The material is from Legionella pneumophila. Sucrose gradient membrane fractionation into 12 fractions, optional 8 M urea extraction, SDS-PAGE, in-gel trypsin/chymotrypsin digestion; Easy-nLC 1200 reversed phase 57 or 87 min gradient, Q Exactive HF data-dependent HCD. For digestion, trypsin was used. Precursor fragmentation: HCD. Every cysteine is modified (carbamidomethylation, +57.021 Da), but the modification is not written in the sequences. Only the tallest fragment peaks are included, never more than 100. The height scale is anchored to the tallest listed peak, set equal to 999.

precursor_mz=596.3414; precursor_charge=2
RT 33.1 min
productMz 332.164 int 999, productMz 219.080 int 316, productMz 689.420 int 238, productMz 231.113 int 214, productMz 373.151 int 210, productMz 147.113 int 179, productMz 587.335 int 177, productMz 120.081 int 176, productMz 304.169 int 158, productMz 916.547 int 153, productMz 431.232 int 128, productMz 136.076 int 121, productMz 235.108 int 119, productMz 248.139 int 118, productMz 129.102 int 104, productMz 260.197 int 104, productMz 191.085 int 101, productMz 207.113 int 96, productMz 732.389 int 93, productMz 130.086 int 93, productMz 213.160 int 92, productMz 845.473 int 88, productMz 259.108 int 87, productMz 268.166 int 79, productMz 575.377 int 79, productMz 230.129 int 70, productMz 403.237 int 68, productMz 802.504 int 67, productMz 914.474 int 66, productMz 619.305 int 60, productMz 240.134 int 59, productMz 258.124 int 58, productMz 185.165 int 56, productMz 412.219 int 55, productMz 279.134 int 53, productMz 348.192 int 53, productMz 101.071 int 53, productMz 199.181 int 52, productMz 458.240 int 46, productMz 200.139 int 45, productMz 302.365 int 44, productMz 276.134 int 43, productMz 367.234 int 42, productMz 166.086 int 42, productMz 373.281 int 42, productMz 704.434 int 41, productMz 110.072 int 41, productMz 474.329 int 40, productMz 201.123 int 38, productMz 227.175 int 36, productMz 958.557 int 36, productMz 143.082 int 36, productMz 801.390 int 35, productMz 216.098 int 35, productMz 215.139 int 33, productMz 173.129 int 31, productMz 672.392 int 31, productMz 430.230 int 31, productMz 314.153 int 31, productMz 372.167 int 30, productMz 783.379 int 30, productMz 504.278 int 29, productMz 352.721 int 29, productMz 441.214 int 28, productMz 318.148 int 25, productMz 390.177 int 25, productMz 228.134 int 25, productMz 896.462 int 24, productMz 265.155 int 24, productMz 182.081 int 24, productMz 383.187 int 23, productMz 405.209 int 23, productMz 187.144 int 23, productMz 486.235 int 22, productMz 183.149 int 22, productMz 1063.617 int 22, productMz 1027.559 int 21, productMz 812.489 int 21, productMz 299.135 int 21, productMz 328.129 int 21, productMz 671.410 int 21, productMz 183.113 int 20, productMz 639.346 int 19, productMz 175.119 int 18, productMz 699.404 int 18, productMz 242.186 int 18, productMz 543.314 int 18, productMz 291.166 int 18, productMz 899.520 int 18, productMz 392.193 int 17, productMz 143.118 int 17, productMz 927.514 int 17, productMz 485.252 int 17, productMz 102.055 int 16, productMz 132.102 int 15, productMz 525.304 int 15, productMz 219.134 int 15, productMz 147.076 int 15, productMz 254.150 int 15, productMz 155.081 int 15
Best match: QFNINTTLIK
Conf.: near certain
Elemental formula: C54H90N14O16
Monoisotopic mass: 1190.6659 Da
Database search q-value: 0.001
Residues the ladder does not order: none
Fragment annotation: 101.071 -> a1 | 120.081 -> F immonium | 129.102 -> y1-18 | 130.086 -> y1-17 | 147.113 -> y1 | 242.186 -> y2-18 | 248.139 -> a2 | 258.124 -> b2-18 | 259.108 -> b2-17 | 260.197 -> y2 | 276.134 -> b2 | 372.167 -> b3-18 | 373.151 -> b3-17 | 373.281 -> y3 | 390.177 -> b3 | 430.230 -> internal-INTT | 474.329 -> y4 | 485.252 -> b4-18 | 486.235 -> b4-17 | 575.377 -> y5 | 587.335 -> p-18^2 | 671.410 -> y6-18 | 672.392 -> y6-17 | 689.420 -> y6 | 801.390 -> b7-18 | 802.504 -> y7 | 899.520 -> y8-17 | 914.474 -> b8-18 | 916.547 -> y8 | 1027.559 -> b9-18 | 1063.617 -> y9